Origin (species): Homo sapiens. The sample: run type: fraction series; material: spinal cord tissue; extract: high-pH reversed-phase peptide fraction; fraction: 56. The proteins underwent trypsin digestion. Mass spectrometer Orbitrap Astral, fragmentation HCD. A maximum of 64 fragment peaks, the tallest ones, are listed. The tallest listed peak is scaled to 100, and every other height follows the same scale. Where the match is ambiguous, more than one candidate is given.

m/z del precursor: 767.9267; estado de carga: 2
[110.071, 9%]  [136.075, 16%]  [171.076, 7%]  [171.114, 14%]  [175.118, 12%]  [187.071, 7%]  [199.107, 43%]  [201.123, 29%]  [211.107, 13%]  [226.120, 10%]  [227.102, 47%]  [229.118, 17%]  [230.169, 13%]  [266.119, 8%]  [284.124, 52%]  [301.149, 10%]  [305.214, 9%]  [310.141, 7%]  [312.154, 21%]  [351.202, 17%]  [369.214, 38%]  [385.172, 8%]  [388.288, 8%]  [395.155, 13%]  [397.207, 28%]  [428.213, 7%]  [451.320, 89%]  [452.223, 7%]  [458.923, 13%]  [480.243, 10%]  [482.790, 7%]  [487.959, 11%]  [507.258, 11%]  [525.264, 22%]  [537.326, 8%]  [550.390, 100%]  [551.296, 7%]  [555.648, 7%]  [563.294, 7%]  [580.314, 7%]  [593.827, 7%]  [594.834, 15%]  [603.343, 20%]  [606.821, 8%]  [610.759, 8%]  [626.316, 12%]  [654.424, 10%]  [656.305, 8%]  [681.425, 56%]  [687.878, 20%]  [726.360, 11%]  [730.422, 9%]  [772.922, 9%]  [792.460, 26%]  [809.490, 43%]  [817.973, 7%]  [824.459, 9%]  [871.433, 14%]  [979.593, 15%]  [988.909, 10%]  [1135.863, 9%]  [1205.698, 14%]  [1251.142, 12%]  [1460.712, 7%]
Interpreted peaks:
y1 +K[TMTpro] 451.320
y2 +V 550.390
y3 +M 681.425
y4 +Q 809.490
y6 +GL 979.593
y8 +PE 1205.698
y8++ 603.343
b2 +EV 229.118
b7 726.360
y4-NH3 792.460
y8-NH3++ 594.834
b2-H2O 211.107
b3-H2O 312.154
a2 201.123
int. GL 171.114
int. EG 187.071
int. TP 199.107
int. PE 227.102
int. PEG 284.124
int. TPEG 385.172
int. PEGL 397.207
int. EGLQ 428.213
int. PEGLQ 525.264
int. PEGLQM 656.305
whole tag 305.214
Assignment: EVTPEGLQMVK[TMTpro] (near certain)
Modifications: a TMTpro tag on K11
Theoretical neutral mass: 1533.8397 Da
Precursor error: -0.6 ppm
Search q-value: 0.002
Protein: Bifunctional phosphoribosylaminoimidazole carboxylase/phosphoribosylaminoimidazole succinocarboxamide synthetase (PAICS, P22234)
Taxon: Homo sapiens
Precursor neutral mass: 1533.839 Da
Order taken from the database: E1-V2, P4-E5, G6-L7